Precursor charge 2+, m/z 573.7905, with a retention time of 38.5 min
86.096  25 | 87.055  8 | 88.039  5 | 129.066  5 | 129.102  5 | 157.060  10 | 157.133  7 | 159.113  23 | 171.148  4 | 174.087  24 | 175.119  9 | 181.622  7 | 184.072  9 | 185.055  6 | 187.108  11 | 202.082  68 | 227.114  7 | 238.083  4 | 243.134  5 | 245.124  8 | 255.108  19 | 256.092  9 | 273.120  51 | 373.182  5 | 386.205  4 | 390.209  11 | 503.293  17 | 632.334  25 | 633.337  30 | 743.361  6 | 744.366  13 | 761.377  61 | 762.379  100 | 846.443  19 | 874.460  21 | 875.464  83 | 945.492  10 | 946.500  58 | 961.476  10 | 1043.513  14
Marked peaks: y1 +R (175.12); y3 +NT (390.21); y4 +L (503.29); y5 +E (632.33); y6 +E (761.38); y7 +I (874.46); y8 +A (945.49); b2 +NS (202.08); b3 +A (273.12); b4 +I (386.21); y3-NH3 (373.18); y6-H2O (743.36); b2-H2O (184.07); b2-NH3 (185.06); b3-H2O (255.11); b3-NH3 (256.09); a1 (87.06); a2 (174.09); a3 (245.12); int IE (243.13); imm L/I (86.10)
Best hit: NSAIEELNTR
Confidence: high, 99%
Modified residues: none
Calculated mass: 1145.5677 Da
Mass error: -1.1 ppm
Explained intensity: 49%
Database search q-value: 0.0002

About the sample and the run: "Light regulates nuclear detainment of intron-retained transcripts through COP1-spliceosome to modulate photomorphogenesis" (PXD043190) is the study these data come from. Origin (species): Arabidopsis thaliana. Protein cleavage by trypsin. Data were collected with HCD fragmentation on Orbitrap Fusion.